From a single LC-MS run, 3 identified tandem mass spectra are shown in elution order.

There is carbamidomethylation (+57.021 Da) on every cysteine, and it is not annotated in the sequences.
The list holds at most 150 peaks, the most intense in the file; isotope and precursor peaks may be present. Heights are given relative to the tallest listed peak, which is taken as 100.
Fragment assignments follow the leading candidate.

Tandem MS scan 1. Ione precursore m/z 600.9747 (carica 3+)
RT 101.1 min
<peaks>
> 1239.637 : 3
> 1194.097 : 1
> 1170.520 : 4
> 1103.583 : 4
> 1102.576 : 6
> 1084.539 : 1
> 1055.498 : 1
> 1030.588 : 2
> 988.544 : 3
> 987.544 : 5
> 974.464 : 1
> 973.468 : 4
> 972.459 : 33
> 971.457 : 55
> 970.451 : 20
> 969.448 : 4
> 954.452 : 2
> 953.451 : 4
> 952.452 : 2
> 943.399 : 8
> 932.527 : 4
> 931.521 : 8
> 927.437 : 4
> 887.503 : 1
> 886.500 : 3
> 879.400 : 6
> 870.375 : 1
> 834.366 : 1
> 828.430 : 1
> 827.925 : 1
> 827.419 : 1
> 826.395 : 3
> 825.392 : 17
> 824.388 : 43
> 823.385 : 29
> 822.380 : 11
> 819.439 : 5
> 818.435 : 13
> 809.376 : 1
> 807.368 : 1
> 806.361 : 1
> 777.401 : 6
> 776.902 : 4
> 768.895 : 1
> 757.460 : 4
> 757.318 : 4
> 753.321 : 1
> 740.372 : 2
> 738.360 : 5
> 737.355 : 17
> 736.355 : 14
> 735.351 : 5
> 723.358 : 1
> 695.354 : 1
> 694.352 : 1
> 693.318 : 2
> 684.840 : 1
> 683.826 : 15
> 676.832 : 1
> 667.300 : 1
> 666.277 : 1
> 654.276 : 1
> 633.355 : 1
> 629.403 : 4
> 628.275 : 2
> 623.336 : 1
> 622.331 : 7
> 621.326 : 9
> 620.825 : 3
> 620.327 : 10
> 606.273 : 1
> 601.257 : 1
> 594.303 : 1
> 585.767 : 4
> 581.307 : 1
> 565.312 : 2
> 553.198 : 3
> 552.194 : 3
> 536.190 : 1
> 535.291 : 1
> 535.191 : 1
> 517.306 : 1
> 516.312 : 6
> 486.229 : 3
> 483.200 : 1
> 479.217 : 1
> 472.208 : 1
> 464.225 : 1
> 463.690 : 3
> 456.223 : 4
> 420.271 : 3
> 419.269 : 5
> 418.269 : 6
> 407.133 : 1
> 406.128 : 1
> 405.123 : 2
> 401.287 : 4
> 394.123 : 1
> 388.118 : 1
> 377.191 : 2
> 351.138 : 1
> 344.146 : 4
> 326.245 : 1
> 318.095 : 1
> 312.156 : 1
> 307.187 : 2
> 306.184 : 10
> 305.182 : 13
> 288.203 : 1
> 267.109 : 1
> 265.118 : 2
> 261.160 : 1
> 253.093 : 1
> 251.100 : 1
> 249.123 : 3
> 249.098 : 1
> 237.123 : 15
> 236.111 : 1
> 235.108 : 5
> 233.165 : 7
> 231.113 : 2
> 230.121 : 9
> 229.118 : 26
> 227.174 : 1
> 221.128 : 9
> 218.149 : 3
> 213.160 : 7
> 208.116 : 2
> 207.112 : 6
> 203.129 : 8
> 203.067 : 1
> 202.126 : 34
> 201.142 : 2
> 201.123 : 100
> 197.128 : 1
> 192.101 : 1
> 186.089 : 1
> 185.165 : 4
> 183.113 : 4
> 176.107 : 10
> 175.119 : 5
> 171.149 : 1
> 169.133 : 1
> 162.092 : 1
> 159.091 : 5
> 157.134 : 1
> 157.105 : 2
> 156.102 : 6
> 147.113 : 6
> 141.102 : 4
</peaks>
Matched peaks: y1 at 175.119 | a2 at 221.128 | b2-H2O at 231.113 | b2 at 249.123 | y2 at 288.203 | y3 at 401.287 | y4 at 516.312 | y10^2+ at 620.327 | y10^2+ iso1 at 620.825 | y5 at 629.403 | y11^2+ at 684.840 | y6 at 757.460 | y13^2+ at 776.902 | y13^2+ iso1 at 777.401 | y14^2+ at 827.419 | y14^2+ iso1 at 827.925 | y14^2+ iso2 at 828.430 | y7 at 886.500 | y7 iso1 at 887.503 | y8 at 987.544 | y8 iso1 at 988.544 | y9 at 1102.576 | y9 iso1 at 1103.583 | y10 at 1239.637
Suggested sequence: FTAIEHDTEQIDLLR (confidence 90%)
Mods: none
Calculated monoisotopic mass: 1799.9054 Da
Error: -1.7 ppm
Matched intensity: 11%
Species: Bdellovibrio bacteriovorus
Order not fixed by the main ion series: A3-I4

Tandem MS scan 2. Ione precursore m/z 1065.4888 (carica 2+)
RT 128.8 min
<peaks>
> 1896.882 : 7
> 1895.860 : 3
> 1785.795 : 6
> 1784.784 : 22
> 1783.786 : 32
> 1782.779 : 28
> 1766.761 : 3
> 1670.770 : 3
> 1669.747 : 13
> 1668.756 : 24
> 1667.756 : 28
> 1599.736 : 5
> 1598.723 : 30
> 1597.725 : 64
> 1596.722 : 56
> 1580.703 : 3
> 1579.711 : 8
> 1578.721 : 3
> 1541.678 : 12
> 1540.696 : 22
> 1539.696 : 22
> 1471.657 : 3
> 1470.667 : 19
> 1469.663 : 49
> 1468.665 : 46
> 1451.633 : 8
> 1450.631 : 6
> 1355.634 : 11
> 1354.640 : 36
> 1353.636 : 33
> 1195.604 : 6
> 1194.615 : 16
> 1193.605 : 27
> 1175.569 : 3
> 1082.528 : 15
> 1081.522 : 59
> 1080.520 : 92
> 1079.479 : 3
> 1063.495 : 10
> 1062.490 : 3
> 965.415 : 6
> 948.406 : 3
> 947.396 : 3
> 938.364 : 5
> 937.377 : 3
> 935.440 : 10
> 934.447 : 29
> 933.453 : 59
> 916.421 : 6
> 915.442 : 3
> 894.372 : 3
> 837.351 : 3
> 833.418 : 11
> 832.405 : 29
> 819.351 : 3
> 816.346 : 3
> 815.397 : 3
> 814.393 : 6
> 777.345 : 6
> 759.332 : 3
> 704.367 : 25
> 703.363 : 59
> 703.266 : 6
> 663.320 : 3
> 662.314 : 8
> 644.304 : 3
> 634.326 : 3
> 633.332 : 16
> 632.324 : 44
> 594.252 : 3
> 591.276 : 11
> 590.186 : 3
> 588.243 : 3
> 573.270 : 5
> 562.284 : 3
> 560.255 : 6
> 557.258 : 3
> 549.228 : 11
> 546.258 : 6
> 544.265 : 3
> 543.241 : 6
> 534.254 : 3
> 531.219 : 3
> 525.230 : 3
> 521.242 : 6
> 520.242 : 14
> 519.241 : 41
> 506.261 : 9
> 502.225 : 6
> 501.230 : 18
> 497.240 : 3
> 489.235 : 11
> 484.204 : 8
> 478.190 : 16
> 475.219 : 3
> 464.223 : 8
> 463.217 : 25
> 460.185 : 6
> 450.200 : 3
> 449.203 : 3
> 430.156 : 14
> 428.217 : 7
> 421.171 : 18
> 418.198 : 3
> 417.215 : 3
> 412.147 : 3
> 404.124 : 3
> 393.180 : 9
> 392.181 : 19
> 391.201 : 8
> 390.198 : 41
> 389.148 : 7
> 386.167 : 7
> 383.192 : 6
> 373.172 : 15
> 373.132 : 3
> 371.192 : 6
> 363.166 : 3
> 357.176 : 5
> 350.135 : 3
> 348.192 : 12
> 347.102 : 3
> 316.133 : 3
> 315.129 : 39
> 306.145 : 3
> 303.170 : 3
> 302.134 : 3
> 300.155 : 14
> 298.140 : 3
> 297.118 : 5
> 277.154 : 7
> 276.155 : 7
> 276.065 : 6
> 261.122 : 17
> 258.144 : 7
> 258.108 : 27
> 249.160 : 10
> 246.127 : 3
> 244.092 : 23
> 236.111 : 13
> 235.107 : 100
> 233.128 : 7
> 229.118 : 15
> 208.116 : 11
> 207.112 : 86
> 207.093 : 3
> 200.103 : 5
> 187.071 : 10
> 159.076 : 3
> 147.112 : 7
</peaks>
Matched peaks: y1 at 147.112 | int(DA-CO) at 159.076 | int(DA) at 187.071 | int(AGA) at 200.103 | a2 at 207.112 | a2 iso1 at 208.116 | int(ID) at 229.118 | b2 at 235.107 | b2 iso1 at 236.111 | int(EN) at 244.092 | int(YI-CO) at 249.160 | y2-H2O at 258.144 | int(DC) at 276.065 | y2 at 276.155 | int(YI) at 277.154 | int(IDA) at 300.155 | int(TEA) at 302.134 | int(DAGA) at 315.129 | int(DAGA) iso1 at 316.133 | int(ADC) at 347.102 | b3 at 348.192 | int(LEN) at 357.176 | y3-NH3 at 373.172 | int(DCI) at 389.148 | y3 at 390.198 | y3 iso1 at 391.201 | int(YID) at 392.181 | int(GADC) at 404.124 | int(ALEN) at 428.217 | int(FTEA) at 449.203 | int(ADCI) at 460.185 | b4 at 463.217 | b4 iso1 at 464.223 | y4-H2O at 501.230 | a5 at 506.261 | y4 at 519.241 | y4 iso1 at 520.242 | y4 iso2 at 521.242 | b5 at 534.254 | b6-H2O at 573.270 | b6 at 591.276 | y5 at 632.324 | y5 iso1 at 633.332 | b7-H2O at 644.304 | b7 at 662.314 | b7 iso1 at 663.320 | y6 at 703.363 | y6 iso1 at 704.367 | b8-H2O at 759.332 | b8 at 777.345 | y7-H2O at 814.393 | y7-H2O iso1 at 815.397 | y7 at 832.405 | y8-H2O at 915.442 | y8-NH3 at 916.421 | y8 at 933.453 | b9 at 937.377 | y9-NH3 at 1063.495 | y9 at 1080.520 | y9 iso1 at 1081.522 | y9 iso2 at 1082.528 | y10 at 1193.605 | y10 iso1 at 1194.615 | y11 at 1353.636 | y11 iso1 at 1354.640 | y11 iso2 at 1355.634 | y12-NH3 at 1451.633 | y12 at 1468.665 | y12 iso1 at 1469.663 | y12 iso2 at 1470.667 | y13 at 1539.696 | y13 iso1 at 1540.696 | y14-H2O at 1578.721 | y14 at 1596.722 | y14 iso1 at 1597.725 | y14 iso2 at 1598.723 | y14 iso3 at 1599.736 | y15 at 1667.756 | y15 iso1 at 1668.756 | y15 iso2 at 1669.747 | y16 at 1782.779 | y16 iso1 at 1783.786 | y16 iso2 at 1784.784 | y16 iso3 at 1785.795 | y17 at 1895.860
Suggested sequence: AYIDAGADCIFTEALENEK (confidence 99%)
Mods: only the fixed ones
Calculated monoisotopic mass: 2128.9623 Da
Error: +0.4 ppm
Matched intensity: 81%
Order not fixed by the main ion series: A1-Y2

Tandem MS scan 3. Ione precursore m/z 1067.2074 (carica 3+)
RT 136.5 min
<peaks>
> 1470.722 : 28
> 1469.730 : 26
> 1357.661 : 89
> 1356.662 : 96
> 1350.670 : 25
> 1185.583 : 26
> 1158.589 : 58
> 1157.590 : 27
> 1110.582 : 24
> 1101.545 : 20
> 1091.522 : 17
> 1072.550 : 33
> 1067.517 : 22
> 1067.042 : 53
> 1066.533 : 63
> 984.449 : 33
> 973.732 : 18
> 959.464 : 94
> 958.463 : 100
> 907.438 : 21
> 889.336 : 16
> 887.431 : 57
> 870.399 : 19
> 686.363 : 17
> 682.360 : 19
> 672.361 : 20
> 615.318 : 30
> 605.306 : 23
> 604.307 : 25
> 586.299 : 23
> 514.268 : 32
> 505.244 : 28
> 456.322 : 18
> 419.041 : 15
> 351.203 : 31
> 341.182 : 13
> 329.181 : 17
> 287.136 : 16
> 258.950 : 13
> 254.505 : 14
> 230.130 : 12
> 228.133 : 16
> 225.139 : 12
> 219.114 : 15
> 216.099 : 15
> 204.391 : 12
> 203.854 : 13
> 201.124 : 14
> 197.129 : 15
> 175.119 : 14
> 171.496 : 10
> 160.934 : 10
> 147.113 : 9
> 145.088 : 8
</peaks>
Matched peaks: y1 at 147.113 | int(SQ) at 216.099 | b2 at 219.114 | int(LN) at 228.133 | int(SQA) at 287.136 | int(TNL) at 329.181 | y3 at 351.203 | b5 at 505.244 | y4 at 514.268 | b6-H2O at 586.299 | b6 at 604.307 | y5 at 615.318 | y6 at 686.363 | y8-NH3 at 870.399 | y8 at 887.431 | y9 at 958.463 | y9 iso1 at 959.464 | y11 at 1185.583 | y13 at 1356.662 | y13 iso1 at 1357.661 | y14 at 1469.730 | y14 iso1 at 1470.722
Suggested sequence: AFSQAVSGLNAAATNLDVIGNNIANSATYGFK (confidence 90%)
Mods: none
Calculated monoisotopic mass: 3198.5946 Da
Error: +1.8 ppm
Matched intensity: 54%
Species: Escherichia coli
Order not fixed by the main ion series: A1-F2, S3-A5, S7-V18, G20-N21, N22-I23, N25-S26, G30-F31

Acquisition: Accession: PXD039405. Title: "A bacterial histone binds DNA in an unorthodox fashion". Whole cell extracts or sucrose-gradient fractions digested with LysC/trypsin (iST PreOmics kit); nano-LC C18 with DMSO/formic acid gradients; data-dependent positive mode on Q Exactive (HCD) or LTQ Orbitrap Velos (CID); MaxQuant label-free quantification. Sample conditions: organism: Bdellovibrio bacteriovorus; material: cells; extract: whole cell extract; method: Q Exactive, HCD, 120 min gradient. The protease used was trypsin. Ions fragmented via HCD.